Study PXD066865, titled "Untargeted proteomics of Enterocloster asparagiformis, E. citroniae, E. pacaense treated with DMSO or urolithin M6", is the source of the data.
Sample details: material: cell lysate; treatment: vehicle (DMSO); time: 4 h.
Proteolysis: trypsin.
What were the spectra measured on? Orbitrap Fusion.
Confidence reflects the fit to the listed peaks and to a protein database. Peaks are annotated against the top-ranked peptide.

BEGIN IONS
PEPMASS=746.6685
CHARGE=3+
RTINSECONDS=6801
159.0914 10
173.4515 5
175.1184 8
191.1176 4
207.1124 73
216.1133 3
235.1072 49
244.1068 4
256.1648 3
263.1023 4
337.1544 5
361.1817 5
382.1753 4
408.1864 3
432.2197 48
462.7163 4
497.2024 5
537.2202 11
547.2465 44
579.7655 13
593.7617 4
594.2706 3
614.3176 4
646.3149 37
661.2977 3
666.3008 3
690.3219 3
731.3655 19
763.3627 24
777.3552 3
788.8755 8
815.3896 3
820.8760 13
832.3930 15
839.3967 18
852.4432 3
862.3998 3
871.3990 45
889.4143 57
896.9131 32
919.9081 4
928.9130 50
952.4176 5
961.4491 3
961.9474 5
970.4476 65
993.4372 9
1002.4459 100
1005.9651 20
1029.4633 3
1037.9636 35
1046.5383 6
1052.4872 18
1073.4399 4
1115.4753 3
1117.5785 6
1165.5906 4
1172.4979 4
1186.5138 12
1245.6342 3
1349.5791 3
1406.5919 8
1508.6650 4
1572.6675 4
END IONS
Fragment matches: 175.1184 [y1 +R]; 361.1817 [y3 +GE]; 432.2197 [y4 +A]; 547.2465 [y5 +D]; 646.3149 [y6 +V]; 832.3930 [y7 +W]; 889.4143 [y8 +G]; 763.3627 [y13 2+]; 820.8760 [y14 2+ +D]; 871.3990 [y15 2+ +T]; 928.9130 [y16 2+ +D]; 1002.4459 [y17 2+ +F]; 1037.9636 [y18 2+ +A]; 235.1072 [b2 +YA]; 382.1753 [b3 +F]; 497.2024 [b4 +D]; 1073.4399 [b9]; 537.2202 [b9 2+]; 1186.5138 [b10 +L]; 593.7617 [b10 2+]; 1349.5791 [b11 +Y]; 1406.5919 [b12 +G]; 408.1864 [y7-NH3 2+]; 731.3655 [y13-CH4SO 2+]; 788.8755 [y14-CH4SO 2+]; 839.3967 [y15-CH4SO 2+]; 862.3998 [y15-H2O 2+]; 896.9131 [y16-CH4SO 2+]; 919.9081 [y16-H2O 2+]; 970.4476 [y17-CH4SO 2+]; 993.4372 [y17-H2O 2+]; 1005.9651 [y18-CH4SO 2+]; 207.1124 [a2]; 216.1133 [internal GW-CO]; 244.1068 [internal GW]; 263.1023 [internal FD]; 159.0914 [imm. W]
Candidates:
* YAFDTDGRM(ox)LYGWVDAGER (very strong)
Modifications: oxidation on M9
Intensity explained: 87%
From protein: Cell wall-binding repeat protein (CLOSTASPAR_06705, C0DBP8)
Location: 96-114
Neutral mass: 2236.984 Da
Order not shown by the fragments: G7-M9, G17-E18